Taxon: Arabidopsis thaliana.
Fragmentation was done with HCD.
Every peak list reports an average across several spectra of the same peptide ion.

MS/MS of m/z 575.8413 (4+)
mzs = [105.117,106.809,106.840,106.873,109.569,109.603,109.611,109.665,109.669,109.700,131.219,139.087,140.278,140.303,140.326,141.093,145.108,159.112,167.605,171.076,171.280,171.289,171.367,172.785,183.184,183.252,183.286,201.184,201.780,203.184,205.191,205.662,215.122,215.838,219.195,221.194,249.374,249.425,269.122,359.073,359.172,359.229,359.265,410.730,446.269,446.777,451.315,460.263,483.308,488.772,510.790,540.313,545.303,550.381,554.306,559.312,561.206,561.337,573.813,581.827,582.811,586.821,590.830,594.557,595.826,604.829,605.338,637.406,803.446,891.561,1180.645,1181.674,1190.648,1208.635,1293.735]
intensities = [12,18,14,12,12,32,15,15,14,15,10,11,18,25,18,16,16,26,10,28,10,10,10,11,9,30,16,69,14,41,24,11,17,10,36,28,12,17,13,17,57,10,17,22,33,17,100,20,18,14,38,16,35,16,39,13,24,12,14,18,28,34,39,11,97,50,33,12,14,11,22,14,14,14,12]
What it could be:
- [+304.2054]-DRPFVTSTIIGATSVK[+304.2054] - 99%
Formula: C89[13C]14H174N26[15N]2O30
Theoretical neutral mass: 2299.3361 Da
Share of listed intensity explained: 32%
Peak labels: 410.730: b4++, 451.315: y1, 460.263: b5++, 510.790: b6++, 545.303: b7-H2O++, 550.381: y2, 554.306: b7++, 559.312: b2-NH3, 595.826: b8-H2O++, 604.829: b8++, 605.338: b8++ isotope, 637.406: y3, 803.446: b4-NH3, 1180.645: a8, 1190.648: b8-H2O, 1208.635: b8